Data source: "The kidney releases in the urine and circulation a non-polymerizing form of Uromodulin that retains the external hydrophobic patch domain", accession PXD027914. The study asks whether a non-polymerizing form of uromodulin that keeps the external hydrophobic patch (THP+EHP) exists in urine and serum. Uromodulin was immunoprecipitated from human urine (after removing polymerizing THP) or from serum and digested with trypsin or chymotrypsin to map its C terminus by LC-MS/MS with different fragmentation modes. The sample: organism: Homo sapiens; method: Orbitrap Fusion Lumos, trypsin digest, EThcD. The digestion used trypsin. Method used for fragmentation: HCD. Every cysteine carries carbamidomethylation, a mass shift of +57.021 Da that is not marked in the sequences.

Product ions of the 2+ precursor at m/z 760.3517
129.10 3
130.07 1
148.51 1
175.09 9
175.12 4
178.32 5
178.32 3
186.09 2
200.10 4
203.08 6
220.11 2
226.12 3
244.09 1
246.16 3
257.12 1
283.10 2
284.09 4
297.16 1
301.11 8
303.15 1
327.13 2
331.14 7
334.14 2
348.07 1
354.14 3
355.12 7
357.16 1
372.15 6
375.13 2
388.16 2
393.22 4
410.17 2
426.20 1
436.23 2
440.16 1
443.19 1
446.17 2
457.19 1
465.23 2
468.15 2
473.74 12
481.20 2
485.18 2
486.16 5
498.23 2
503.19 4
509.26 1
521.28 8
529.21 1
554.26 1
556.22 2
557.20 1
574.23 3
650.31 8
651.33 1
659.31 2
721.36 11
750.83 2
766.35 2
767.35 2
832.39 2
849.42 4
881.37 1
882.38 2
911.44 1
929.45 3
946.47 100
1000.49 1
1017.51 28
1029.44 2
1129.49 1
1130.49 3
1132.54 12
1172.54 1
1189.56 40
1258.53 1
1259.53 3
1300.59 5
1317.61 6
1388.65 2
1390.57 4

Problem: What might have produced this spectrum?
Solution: MAQGDAPQAEQFAR
P(correct): 0.99
Close rivals: nothing close

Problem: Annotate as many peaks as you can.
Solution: 175.12: y1; 246.16: y2; 393.22: y3; 521.28: y4; 721.36: y6; 849.42: y7; 946.47: y8; 473.74: y8++; 1017.51: y9; 509.26: y9++; 1132.54: y10; 1189.56: y11; 1317.61: y12; 659.31: y12++; 1388.65: y13; 203.08: b2; 331.14: b3; 388.16: b4; 503.19: b5; 574.23: b6; 832.39: y7-NH3; 929.45: y8-NH3; 465.23: y8-NH3++; 1000.49: y9-NH3; 1172.54: y11-NH3; 1300.59: y12-NH3; 650.31: y12-H2O++; 485.18: b5-H2O; 486.16: b5-NH3; 556.22: b6-H2O; 557.20: b6-NH3; 175.09: a2; 303.15: a3; 186.09: int QG; 200.10: int AQ; 226.12: int PQ; 244.09: int GDA; 257.12: int AQG; 297.16: int APQ; 301.11: int QGD; 372.15: int AQGD; 426.20: int PQAE; 554.26: int PQAEQ

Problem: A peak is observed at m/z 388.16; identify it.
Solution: m/z 388.16 is identified as b4, representing the first 4 residues (MAQG), charge 1+.

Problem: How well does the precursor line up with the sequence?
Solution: theoretical_mz=760.3515; error=+0.2 ppm.

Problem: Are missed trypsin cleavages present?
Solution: No.